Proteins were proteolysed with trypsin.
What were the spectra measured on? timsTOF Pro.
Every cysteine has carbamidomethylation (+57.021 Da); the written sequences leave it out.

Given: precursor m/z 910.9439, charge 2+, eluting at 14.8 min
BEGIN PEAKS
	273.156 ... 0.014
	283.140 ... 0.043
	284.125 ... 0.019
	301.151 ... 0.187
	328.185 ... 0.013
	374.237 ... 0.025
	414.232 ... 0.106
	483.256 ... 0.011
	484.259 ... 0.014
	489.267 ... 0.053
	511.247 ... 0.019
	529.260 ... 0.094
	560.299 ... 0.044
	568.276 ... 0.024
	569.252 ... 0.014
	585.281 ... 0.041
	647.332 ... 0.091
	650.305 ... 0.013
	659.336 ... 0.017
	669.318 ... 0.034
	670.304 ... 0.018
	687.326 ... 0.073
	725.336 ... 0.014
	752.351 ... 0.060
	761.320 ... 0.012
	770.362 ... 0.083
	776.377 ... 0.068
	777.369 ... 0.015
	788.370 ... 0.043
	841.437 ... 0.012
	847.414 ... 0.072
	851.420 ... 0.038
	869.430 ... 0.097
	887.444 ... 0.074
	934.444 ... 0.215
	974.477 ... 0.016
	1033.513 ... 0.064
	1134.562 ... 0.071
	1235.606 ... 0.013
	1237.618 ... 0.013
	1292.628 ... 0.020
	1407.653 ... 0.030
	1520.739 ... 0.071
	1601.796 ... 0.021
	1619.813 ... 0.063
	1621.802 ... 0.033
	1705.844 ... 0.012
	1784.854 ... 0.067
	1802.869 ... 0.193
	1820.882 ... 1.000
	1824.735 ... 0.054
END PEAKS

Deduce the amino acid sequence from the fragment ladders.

The precursor appears at m/z 910.9439 with charge 2+; its neutral mass is 1819.873 Da.

Series: y; read from: C-terminus; start: water plus a proton (19.018):
y? 374.237: +355.219 = an open gap
y? 489.267: +115.030 = D
y? 560.299: +71.032 = A
y? 647.332: +87.033 = S
y? 776.377: +129.045 = E
y? 847.414: +71.037 = A
y? 934.444: +87.030 = S
y? 1033.513: +99.069 = V
y? 1134.562: +101.049 = T
y? 1235.606: +101.044 = T
y? 1292.628: +57.022 = G
y? 1407.653: +115.025 = D
y? 1520.739: +113.086 = L/I
y? 1619.813: +99.074 = V
From the last y ion to the intact peptide (MH+): 201.07 = a gap (could be N + S, in either order)

In the b series, reading runs from the N-terminus and begins at a proton (1.007):
b? 301.151: +300.144 = an open gap
b? 414.232: +113.081 = L/I
b? 529.260: +115.028 = D
b? 687.326: +158.066 = a gap (could be A + S, or G + T, in either order)
b? 788.370: +101.044 = T
b? 887.444: +99.074 = V
b? 974.477: +87.033 = S

The steps fix [gap 201.07]VLDGTTVSAESAD[gap 355.219], where a mass stands for residues that they leave open. Leu and Ile weigh the same, so both are written L.

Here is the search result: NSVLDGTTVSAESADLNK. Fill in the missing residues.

201.07 = NS (calculated 201.075)
355.219 = LNK (calculated 355.222)
The whole peptide comes to 1819.880 Da, against 1819.873 measured.

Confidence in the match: 99%
Identified fragments:
374.24 y3
489.27 y4
560.30 y5
647.33 y6
776.38 y7
847.41 y8
934.44 y9
1033.51 y10
1134.56 y11
1235.61 y12
1292.63 y13
1407.65 y14
1520.74 y15
1619.81 y16
301.15 b3
414.23 b4
529.26 b5
687.33 b7
788.37 b8
887.44 b9
974.48 b10
752.35 y15-NH3^2
1601.80 y16-H2O
283.14 b3-H2O
284.13 b3-NH3
511.25 b5-H2O
568.28 b6-H2O
569.25 b6-NH3
669.32 b7-H2O
670.30 b7-NH3
770.36 b8-H2O
869.43 b9-H2O
273.16 a3
659.34 a7
1820.88 parent
328.19 internal VLD